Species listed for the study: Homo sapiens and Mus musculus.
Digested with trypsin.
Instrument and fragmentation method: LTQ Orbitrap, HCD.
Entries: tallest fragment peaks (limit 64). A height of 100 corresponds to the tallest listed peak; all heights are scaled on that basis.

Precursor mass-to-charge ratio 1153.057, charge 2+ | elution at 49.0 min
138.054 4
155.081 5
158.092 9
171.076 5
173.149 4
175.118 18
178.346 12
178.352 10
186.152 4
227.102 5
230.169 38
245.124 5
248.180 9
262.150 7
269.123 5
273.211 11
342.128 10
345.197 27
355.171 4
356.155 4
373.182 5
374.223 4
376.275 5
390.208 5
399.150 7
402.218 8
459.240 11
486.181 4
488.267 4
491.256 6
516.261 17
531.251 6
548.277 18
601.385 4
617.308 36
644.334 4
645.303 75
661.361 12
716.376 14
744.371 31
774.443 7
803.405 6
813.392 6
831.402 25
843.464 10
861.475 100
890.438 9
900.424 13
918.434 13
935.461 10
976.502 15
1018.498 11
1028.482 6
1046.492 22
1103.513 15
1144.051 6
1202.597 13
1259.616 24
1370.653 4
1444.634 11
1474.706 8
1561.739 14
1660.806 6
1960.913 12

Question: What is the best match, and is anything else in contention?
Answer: (tmt)-DGGGEVSSQGPEDSLLGTQSR [99%]

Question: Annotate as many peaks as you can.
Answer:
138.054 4 unknown
155.081 5 int(GP)
158.092 9 y1-NH3
171.076 5 unknown
173.149 4 unknown
175.118 18 y1
178.346 12 unknown
178.352 10 unknown
186.152 4 unknown
227.102 5 int(PE)
230.169 38 tag ion
245.124 5 y2-NH3
248.180 9 unknown
262.150 7 y2
269.123 5 unknown
273.211 11 unknown
342.128 10 int(PED)
345.197 27 b1
355.171 4 unknown
356.155 4 unknown
373.182 5 y3-NH3
374.223 4 a2
376.275 5 unknown
390.208 5 y3
399.150 7 int(GPED)
402.218 8 b2
459.240 11 b3
486.181 4 unknown
488.267 4 a4
491.256 6 y4
516.261 17 b4
531.251 6 y5-NH3
548.277 18 y5
601.385 4 unknown
617.308 36 a5
644.334 4 y6-NH3
645.303 75 b5
661.361 12 y6
716.376 14 a6
744.371 31 b6
774.443 7 y7
803.405 6 a7
813.392 6 b7-H2O
831.402 25 b7
843.464 10 y8-H2O
861.475 100 y8
890.438 9 a8
900.424 13 b8-H2O
918.434 13 b8
935.461 10 unknown
976.502 15 y9
1018.498 11 a9
1028.482 6 b9-H2O
1046.492 22 b9
1103.513 15 b10
1144.051 6 precursor-H2O^2
1202.597 13 y11
1259.616 24 y12
1370.653 4 y13-NH3
1444.634 11 b13
1474.706 8 y14
1561.739 14 y15
1660.806 6 y16
1960.913 12 y20

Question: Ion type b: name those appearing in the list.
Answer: b1, b2, b3, b4, b5, b6, b7, b8, b9, b10 and b13.

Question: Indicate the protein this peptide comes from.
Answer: GEM-interacting protein (GMIP, Q9P107, Homo sapiens), residues 842 to 862.

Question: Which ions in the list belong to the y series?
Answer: y1, y2, y3, y4, y5, y6, y7, y8, y9, y11, y12, y14, y15, y16 and y20.